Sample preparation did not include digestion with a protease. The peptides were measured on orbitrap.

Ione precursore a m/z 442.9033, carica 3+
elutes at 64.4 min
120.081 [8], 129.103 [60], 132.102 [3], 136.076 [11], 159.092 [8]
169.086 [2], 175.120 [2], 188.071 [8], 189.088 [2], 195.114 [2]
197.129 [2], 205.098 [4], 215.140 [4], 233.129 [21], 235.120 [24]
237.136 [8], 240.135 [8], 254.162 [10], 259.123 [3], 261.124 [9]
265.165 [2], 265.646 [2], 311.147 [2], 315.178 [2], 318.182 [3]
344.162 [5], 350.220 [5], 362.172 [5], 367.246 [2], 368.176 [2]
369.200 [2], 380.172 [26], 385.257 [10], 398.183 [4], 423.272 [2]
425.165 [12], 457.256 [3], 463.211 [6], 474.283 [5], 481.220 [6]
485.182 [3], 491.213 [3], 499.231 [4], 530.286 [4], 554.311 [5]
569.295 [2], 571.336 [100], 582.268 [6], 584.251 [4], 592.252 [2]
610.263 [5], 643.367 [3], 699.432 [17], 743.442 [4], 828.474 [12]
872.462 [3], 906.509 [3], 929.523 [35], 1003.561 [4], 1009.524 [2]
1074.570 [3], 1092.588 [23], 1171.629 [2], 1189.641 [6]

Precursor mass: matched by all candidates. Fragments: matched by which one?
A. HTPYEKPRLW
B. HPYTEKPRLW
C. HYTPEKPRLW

B. Matched b and y ion counts: 10 for A, 14 for B and 10 for C.

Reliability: confident
Peak assignments: {"136.076": "imm. Y", "159.092": "imm. W", "205.098": "y1", "233.129": "internal PY-CO", "235.120": "b2", "254.162": "internal PR", "261.124": "internal PY", "318.182": "y2", "344.162": "internal PYT-H2O", "350.220": "y5 2+", "362.172": "internal PYT", "367.246": "internal PRL", "380.172": "b3-H2O", "398.183": "b3", "457.256": "y3-NH3", "474.283": "y3", "481.220": "b4-H2O", "491.213": "internal PYTE", "499.231": "b4", "554.311": "y4-NH3", "571.336": "y4", "610.263": "b5-H2O", "699.432": "y5", "828.474": "y6", "929.523": "y7", "1009.524": "b8", "1074.570": "y8-H2O", "1092.588": "y8", "1171.629": "y9-H2O", "1189.641": "y9"}